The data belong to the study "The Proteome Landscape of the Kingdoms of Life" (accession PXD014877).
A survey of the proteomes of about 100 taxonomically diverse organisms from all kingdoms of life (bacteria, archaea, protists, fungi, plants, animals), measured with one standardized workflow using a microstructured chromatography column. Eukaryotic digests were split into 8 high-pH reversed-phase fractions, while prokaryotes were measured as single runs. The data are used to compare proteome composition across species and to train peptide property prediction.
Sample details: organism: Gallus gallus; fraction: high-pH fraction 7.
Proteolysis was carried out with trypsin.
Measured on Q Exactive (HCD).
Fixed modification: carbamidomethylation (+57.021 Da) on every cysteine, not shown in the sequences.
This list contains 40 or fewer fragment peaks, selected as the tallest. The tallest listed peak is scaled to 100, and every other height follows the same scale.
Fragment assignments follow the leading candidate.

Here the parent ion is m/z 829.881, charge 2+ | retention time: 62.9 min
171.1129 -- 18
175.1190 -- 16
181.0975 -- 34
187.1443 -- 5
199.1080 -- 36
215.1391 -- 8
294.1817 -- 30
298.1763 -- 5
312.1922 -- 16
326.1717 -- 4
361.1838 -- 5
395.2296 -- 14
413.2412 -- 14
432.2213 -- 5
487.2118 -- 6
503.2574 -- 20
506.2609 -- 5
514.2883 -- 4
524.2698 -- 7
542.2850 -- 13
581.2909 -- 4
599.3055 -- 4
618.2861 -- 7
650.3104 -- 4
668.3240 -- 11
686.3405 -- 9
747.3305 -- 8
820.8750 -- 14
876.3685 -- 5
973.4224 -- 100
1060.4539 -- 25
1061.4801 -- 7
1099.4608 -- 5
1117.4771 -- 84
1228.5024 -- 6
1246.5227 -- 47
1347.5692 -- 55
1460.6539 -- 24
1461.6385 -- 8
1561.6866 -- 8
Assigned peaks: 175.1190 y1; 361.1838 y3; 432.2213 y4; 503.2574 y5; 618.2861 y6; 747.3305 y7; 876.3685 y8; 973.4224 y9; 487.2118 y9^2+; 1060.4539 y10; 1117.4771 y11; 1246.5227 y12; 1347.5692 y13; 1460.6539 y14; 1561.6866 y15; 199.1080 b2; 312.1922 b3; 413.2412 b4; 542.2850 b5; 599.3055 b6; 686.3405 b7; 1099.4608 y11-H2O; 1228.5024 y12-H2O; 181.0975 b2-H2O; 294.1817 b3-H2O; 395.2296 b4-H2O; 524.2698 b5-H2O; 581.2909 b6-H2O; 668.3240 b7-H2O; 171.1129 a2; 514.2883 a5; 820.8750 prec-H2O^2+; 187.1443 int(TL-CO); 215.1391 int(TL)
Assignment: PTLTEGSPEEDAAADR 0.99
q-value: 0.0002
Species: Gallus gallus
Residues the ladder does not order: A14-D15